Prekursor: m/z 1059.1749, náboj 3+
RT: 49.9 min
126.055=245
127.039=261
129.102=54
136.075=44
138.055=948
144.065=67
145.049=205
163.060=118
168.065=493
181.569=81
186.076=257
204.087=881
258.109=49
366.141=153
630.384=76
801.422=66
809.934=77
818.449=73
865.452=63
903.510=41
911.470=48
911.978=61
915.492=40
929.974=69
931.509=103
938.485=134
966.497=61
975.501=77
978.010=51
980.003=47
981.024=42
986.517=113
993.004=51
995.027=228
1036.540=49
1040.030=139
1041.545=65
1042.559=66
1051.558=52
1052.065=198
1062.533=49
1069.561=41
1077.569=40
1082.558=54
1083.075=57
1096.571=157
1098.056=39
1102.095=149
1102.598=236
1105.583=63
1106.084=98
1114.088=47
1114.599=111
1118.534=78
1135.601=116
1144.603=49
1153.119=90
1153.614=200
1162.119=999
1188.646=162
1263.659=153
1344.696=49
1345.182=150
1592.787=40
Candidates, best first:
1. VGYLDRNLEKN[Glycan:HexNAc2Hex4]STKQEIL via the M+1 peak (90%)
PTMs: an N-glycan of composition HexNAc2Hex4 on N11 | Calculated mass: 3173.4974 Da | Organism: Homo sapiens | Neutral mass: 3174.503 Da (M+1 peak) | Residues whose order the peaks leave open: V1-L8, E9-K10, N11-T13, Q15-E16
Identified fragments: 129.102 a2, 136.075 imm. Y, 138.055 oxonium HexNAc fragment, 144.065 oxonium HexNAc fragment, 168.065 oxonium HexNAc-2H2O, 186.076 oxonium HexNAc-H2O, 204.087 oxonium HexNAc, 258.109 QE internal, 366.141 oxonium HexHexNAc, 630.384 y5, 809.934 b14²⁺, 865.452 b15-NH3²⁺, 903.510 a8, 929.974 b16-NH3²⁺, 931.509 b8, 938.485 b16²⁺, 986.517 b17-NH3²⁺, 995.027 b17²⁺, 1162.119 Y1²⁺, 1188.646 b10, 1263.659 Y2²⁺

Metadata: The sample is from Homo sapiens. Sarkosyl-insoluble, pronase-treated TDP-43 filaments dissolved in HFIP, reduced, alkylated, chymotrypsin-digested, STAGE-tip fractionated; nanoLC C18 (HSS T3) on Orbitrap Eclipse, DDA HCD MS2. Protease for the digest: chymotrypsin. Fragment spectra were generated by HCD and measured on Orbitrap Eclipse.